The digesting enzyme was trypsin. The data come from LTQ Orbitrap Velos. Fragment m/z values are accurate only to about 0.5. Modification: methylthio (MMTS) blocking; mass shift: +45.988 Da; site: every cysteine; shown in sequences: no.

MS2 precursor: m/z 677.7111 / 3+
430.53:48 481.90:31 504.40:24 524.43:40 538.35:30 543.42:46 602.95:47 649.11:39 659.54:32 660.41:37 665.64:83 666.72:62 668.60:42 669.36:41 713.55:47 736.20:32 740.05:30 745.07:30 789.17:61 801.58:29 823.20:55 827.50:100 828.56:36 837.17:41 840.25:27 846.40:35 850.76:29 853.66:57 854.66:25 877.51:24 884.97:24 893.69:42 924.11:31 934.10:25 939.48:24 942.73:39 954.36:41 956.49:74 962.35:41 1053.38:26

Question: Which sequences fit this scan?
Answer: AIKNEFSGDIENGLLAIVK
Estimated confidence: 0.99

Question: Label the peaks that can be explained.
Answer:
430.53,y4
481.90,b9 2+
538.35,b10 2+
543.42,y5
602.95,b11 2+
713.55,y7
745.07,b14 2+
801.58,b15 2+
827.50,y8
828.56,y8 isotope
837.17,b16 2+
893.69,b17 2+
924.11,y17 2+
934.10,b18-H2O 2+
939.48,y9-NH3
956.49,y9
962.35,b9

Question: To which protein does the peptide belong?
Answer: Annexin (BEMITA_LOCUS1786, A0A9P0A1R5), residues 420 to 438.

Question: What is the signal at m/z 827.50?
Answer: m/z 827.50 is identified as y8, representing the last 8 residues (NGLLAIVK), charge 1+.

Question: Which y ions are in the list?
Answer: y4, y5, y7, y8, y9 and y17.